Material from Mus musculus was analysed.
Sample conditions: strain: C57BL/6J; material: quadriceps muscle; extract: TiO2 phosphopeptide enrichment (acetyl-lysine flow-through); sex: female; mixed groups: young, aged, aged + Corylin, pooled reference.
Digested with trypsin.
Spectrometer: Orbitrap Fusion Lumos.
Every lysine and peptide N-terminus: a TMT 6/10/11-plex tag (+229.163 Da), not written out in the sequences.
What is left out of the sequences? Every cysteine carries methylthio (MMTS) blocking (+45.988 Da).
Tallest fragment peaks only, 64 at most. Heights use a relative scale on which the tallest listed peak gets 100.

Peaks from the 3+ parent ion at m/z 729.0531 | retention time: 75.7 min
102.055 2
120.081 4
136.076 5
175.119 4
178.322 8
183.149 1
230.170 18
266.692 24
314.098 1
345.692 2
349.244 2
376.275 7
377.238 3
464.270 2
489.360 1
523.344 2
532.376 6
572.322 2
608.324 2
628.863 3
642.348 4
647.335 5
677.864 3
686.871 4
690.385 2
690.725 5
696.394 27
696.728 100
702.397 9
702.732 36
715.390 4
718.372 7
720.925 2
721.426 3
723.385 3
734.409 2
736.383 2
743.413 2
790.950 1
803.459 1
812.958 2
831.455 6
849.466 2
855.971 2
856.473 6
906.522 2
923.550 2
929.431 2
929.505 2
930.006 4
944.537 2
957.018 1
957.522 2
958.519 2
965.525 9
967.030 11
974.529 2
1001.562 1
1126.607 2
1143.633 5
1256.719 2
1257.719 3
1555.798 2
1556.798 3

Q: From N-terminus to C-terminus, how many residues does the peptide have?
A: Number of residues: 15.

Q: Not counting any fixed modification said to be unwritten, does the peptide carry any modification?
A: Yep: phosphorylation on S5.

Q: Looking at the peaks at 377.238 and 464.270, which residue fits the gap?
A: Peak-to-peak difference 87.032; matches serine (S), residue mass 87.032.

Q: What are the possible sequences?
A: FSGGS[Phospho]AIIGYYLDKR, secure, 98%

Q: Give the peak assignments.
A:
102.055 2 ?
120.081 4 imm. F
136.076 5 imm. Y
175.119 4 y1+
178.322 8 ?
183.149 1 ?
230.170 18 whole tag
266.692 24 y2++
314.098 1 ?
345.692 2 ?
349.244 2 a1+
376.275 7 ?
377.238 3 b1+
464.270 2 b2+
489.360 1 ?
523.344 2 ?
532.376 6 y2+
572.322 2 y7++
608.324 2 ?
628.863 3 y8++
642.348 4 ?
647.335 5 b5-H3PO4+
677.864 3 ?
686.871 4 ?
690.385 2 ?
690.725 5 ?
696.394 27 precursor-H3PO4+++
696.728 100 ?
702.397 9 ?
702.732 36 ?
715.390 4 ?
718.372 7 b6-H3PO4+
720.925 2 y10++
721.426 3 ?
723.385 3 ?
734.409 2 ?
736.383 2 ?
743.413 2 ?
790.950 1 ?
803.459 1 ?
812.958 2 ?
831.455 6 b7-H3PO4+
849.466 2 ?
855.971 2 y14-H3PO4++
856.473 6 ?
906.522 2 y5-NH3+
923.550 2 y5+
929.431 2 b7+
929.505 2 ?
930.006 4 ?
944.537 2 b8-H3PO4+
957.018 1 ?
957.522 2 ?
958.519 2 ?
965.525 9 ?
967.030 11 ?
974.529 2 ?
1001.562 1 b9-H3PO4+
1126.607 2 y7-NH3+
1143.633 5 y7+
1256.719 2 y8+
1257.719 3 y8+ iso1
1555.798 2 b13-H3PO4+
1556.798 3 b13-H3PO4+ iso1

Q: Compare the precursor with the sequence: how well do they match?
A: The m/z calculates to 729.0535, so the error is -0.5 ppm.